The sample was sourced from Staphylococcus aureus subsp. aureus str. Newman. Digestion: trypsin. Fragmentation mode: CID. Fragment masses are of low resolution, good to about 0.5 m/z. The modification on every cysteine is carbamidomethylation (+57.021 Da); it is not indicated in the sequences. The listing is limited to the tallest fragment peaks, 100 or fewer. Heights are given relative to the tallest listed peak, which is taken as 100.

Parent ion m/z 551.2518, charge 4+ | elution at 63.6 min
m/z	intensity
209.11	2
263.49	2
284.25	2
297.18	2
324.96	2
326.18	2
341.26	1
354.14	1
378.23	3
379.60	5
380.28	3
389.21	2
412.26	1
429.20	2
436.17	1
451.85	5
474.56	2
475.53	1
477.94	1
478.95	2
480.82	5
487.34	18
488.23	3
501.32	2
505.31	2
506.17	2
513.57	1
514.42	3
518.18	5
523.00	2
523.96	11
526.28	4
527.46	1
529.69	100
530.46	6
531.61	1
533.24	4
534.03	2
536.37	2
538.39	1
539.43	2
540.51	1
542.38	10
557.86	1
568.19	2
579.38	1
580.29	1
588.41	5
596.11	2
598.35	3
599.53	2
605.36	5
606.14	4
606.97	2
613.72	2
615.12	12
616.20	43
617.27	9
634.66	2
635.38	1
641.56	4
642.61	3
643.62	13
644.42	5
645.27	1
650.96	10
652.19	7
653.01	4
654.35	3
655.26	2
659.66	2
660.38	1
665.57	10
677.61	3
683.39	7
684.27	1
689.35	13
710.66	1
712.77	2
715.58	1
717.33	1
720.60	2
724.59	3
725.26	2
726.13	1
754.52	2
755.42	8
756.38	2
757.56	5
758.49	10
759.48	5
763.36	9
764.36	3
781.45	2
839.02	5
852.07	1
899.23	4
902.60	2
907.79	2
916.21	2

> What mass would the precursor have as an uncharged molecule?
2200.978 Da; that is (m/z − 1.00728) times 4.

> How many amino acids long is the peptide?
The peptide is 18 residues long.

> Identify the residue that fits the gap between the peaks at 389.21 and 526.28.
The peaks are 137.07 apart, matching histidine (H) with residue mass 137.06.

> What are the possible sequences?
HAYEDFK(+8)QSDAFNDHFSK(+8)
Probability: 99%

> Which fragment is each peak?
y3 389.21; y4 526.28; y6 755.42; y8 2+ 487.34; y12 2+ 720.60; y13 3+ 529.69; y15 2+ 916.21; y16 3+ 665.57; y17 3+ 689.35; b2 209.11; b4 501.32; b5 616.20; b6 763.36; b10 2+ 615.12; b11 2+ 650.96; b13 2+ 781.45; b14 2+ 839.02; y11-H2O 2+ 643.62; b5-H2O 598.35; y13-H2O 3+ or y13-NH3 3+ 523.96; y4 isotope 527.46; b5 isotope 617.27; y6 isotope 756.38; b6 isotope 764.36